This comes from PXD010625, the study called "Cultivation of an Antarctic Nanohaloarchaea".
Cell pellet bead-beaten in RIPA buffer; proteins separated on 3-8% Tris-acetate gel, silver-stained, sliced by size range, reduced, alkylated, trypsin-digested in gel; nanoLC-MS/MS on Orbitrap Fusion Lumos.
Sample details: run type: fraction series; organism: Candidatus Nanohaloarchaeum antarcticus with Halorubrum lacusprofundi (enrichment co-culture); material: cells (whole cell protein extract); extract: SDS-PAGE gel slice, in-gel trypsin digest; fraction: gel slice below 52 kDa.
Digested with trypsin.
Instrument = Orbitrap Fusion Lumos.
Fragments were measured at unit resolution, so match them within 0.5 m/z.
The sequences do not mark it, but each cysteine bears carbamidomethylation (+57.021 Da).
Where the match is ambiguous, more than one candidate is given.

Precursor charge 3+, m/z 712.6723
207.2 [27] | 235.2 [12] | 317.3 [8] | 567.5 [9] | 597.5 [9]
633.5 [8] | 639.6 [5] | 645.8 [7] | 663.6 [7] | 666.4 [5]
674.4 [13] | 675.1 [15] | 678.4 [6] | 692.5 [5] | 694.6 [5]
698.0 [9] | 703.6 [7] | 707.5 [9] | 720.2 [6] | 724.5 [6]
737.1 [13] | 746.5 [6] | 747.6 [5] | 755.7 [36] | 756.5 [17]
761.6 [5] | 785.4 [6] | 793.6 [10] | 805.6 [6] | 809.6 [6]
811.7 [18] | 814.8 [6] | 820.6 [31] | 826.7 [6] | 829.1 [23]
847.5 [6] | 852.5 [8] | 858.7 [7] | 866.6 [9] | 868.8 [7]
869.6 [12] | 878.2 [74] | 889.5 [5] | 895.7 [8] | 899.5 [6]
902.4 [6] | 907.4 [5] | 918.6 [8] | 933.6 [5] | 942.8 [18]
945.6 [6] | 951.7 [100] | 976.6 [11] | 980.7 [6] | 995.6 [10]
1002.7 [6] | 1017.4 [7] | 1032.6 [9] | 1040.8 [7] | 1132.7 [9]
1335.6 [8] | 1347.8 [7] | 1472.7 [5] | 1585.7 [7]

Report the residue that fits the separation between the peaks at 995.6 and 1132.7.
The spacing of 137.1 matches histidine (H), whose residue mass is 137.1.

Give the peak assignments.
| m/z | ion |
|---|---|
| 317.3 | y3 |
| 567.5 | y5 |
| 866.6 | y8 |
| 995.6 | y9 |
| 1132.7 | y10 |
| 645.8 | y12^2 |
| 1347.8 | y13 |
| 674.4 | y13^2 |
| 755.7 | y14^2 |
| 820.6 | y15^2 |
| 878.2 | y16^2 |
| 951.7 | y17^2 |
| 235.2 | b2 |
| 785.4 | b14^2 |
| 811.7 | y15-18^2 |
| 942.8 | y17-18^2 |
| 207.2 | a2 |

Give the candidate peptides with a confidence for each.
AYFDEYGGTHEDLAHIAVK
Certainty: 99%